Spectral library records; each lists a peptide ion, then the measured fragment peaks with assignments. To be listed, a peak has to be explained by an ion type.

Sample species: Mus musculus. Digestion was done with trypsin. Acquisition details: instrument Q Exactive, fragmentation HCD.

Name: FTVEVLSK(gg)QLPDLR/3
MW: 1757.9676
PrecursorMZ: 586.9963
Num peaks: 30
173.1278 15 internal TV-CO
175.1188 15 y1
183.1120 3 internal TV-H2O
185.1642 5 internal VL-CO
201.1233 19 internal TV
213.0862 3 internal PD
213.1603 3 internal VL
221.1283 40 a2
229.1178 28 internal VE
231.1129 20 b2-H2O
249.1229 22 b2
250.6447 5 y4 2+
288.2023 100 y2
328.1862 12 internal VEV
371.2028 3 internal K(gg)Q
403.2301 4 y3
458.2383 3 internal SK(gg)Q
477.2359 5 b4
500.2825 78 y4
535.8007 8 y8 2+
558.2910 3 b5-H2O
571.3178 12 internal LSK(gg)Q
592.3440 10 y9 2+
613.3654 30 y5
724.4000 3 y6-NH3
741.4216 25 y6
983.5638 10 y7
1053.5591 4 y8-NH3
1070.5957 20 y8
1183.6729 10 y9
Confidence in the match: 99%